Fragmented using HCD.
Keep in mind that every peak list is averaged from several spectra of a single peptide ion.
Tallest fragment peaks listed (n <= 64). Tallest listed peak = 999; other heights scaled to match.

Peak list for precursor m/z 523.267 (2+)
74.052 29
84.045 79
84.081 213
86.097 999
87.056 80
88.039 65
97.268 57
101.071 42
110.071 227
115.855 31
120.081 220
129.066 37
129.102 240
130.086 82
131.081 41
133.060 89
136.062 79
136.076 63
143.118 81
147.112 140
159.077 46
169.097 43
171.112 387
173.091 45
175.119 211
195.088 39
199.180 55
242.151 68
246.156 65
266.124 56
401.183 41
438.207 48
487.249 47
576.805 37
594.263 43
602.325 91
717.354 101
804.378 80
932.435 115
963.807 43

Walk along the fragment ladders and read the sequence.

At charge 2+, a precursor m/z of 523.267 gives a neutral mass of 1044.519 Da.

From a start of water plus a proton (19.018), the y ions read from the C-terminal end:
y1 175.119: +156.101 = R
y2 246.156: +71.037 = A
y ion 602.325: +356.169 = an unread stretch
y ion 717.354: +115.029 = maybe D
y ion 804.378: +87.024 = S
y ion 932.435: +128.057 = a mass that would fit Q, or A + G
Between the last y ion and the whole peptide (MH+): 113.09 = L/I

We read the b series from the N-terminus, starting from a proton (1.007):
b2 171.112: +170.105 = a mass that would fit A + V, or G + L/I
b3 242.151: +71.039 = A

Across the two ladders, b 171.112 to the complement of y 932.435: 57.01 = G

Result: LGAS[gap 115.029][gap 356.169]AR, incomplete where a mass is shown. Read L as L or I.

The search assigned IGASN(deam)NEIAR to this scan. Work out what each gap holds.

115.029 Da is N(deam), whose residues add up to 115.027.
356.169 Da is NEI, whose residues add up to 356.170.
The peptide's calculated mass is 1044.520 Da.

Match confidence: 95%
Annotated peaks:
84.045: immonium E-H2O
86.097: immonium L/I
87.056: immonium N
101.071: internal-GA-CO
129.066: internal-GA
131.081: internal-AS-CO
143.118: a2
159.077: internal-AS
171.112: b2
175.119: y1
242.151: b3
246.156: y2
438.207: y8(2+)
602.325: y5
717.354: y6
804.378: y7
932.435: y9